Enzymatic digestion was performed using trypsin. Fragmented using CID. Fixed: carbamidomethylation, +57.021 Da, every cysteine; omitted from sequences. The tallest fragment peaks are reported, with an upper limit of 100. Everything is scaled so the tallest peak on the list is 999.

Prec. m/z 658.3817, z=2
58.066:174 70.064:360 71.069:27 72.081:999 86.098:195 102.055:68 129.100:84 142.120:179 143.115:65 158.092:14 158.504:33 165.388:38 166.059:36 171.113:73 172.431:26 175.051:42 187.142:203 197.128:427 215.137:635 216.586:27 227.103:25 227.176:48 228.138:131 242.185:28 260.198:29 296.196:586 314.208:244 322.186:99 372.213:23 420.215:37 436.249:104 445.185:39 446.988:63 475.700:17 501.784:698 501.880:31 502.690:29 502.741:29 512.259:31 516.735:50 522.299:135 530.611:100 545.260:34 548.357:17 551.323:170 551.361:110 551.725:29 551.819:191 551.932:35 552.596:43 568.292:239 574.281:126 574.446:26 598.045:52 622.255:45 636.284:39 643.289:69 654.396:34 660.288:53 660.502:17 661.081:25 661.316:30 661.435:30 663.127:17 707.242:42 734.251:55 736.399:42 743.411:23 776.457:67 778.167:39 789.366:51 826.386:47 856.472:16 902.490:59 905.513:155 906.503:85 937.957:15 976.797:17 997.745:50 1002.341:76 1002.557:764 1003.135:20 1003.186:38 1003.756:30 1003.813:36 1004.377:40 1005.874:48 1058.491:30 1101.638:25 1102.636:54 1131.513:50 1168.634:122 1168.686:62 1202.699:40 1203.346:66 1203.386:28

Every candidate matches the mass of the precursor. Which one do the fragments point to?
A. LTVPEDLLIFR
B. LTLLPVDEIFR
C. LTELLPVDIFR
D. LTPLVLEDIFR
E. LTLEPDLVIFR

LTVPEDLLIFR (A). A count of matched b and y ions gives 12 for A, 5 for B, 5 for C, 5 for D and 5 for E.

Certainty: secure
Matched peaks: 322.186 = y2, 548.357 = y4, 661.435 = y5, 776.457 = y6, 905.513 = y7, 1002.557 = y8, 501.784 = y8++, 1101.638 = y9, 551.323 = y9++, 1202.699 = y10, 215.137 = b2, 314.208 = b3, 158.092 = y1-NH3, 197.128 = b2-H2O, 296.196 = b3-H2O, 522.299 = b5-H2O, 187.142 = a2, 227.103 = int(PE), 227.176 = int(LL), 70.064 = imm P, 72.081 = imm V, 86.098 = imm L/I, 102.055 = imm E, 71.069 = imm P iso1, 551.819 = y9++ iso1